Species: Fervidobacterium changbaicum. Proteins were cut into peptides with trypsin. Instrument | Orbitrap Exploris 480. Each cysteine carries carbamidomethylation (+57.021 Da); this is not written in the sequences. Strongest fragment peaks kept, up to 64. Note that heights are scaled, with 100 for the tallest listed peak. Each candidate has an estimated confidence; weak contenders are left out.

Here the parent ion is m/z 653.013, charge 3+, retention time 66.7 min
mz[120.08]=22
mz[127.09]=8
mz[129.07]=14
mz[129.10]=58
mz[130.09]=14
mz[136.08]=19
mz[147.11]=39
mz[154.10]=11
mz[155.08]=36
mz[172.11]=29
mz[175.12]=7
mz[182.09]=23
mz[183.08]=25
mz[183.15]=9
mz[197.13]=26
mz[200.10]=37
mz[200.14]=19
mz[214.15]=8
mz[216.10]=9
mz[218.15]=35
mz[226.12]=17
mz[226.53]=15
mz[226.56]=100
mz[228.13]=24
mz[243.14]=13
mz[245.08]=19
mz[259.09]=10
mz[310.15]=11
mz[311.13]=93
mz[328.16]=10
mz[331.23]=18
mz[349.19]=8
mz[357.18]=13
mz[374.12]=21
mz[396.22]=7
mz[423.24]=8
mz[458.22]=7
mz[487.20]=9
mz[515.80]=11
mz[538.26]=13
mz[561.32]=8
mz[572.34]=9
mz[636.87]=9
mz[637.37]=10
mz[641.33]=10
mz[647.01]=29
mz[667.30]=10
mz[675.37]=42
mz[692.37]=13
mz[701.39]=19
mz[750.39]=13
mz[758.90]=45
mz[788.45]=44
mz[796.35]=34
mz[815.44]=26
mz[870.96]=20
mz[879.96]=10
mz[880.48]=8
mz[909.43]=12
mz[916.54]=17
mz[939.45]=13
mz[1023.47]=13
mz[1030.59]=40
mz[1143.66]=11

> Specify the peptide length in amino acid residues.
17 residues long.

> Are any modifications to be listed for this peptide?
No modification to report.

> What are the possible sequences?
QAQIDEEINKINTELAK
Match confidence: 99%

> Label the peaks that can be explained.
y1: 147.11
y2: 218.15
y3: 331.23
y5: 561.32
y6: 675.37
y7: 788.45
y8: 916.54
y9: 1030.59
y9^2+: 515.80
y10: 1143.66
y10^2+: 572.34
y12^2+: 701.39
y13^2+: 758.90
y14^2+: 815.44
b2: 200.10
b3: 328.16
y1-18: 129.10
y1-17: 130.09
y2-18: 200.14
y12-18^2+: 692.37
y15-17^2+: 870.96
b2-18: 182.09
b2-17: 183.08
b3-18: 310.15
b3-17: 311.13
b4-18: 423.24
b5-18: 538.26
b6-18: 667.30
b7-18: 796.35
b8-18: 909.43
b9-18: 1023.47
a2: 172.11
p-18^3+: 647.01
internal-NT: 216.10
internal-IN: 228.13
internal-NK: 243.14
internal-DE: 245.08
internal-EE: 259.09
internal-QID: 357.18
internal-DEE: 374.12
internal-INTE: 458.22
internal-IDEE: 487.20

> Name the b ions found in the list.
b2 and b3.

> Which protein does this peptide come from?
ABC transporter permease (CBS1_02375, A0ABX5QQS1), residues 377 to 393.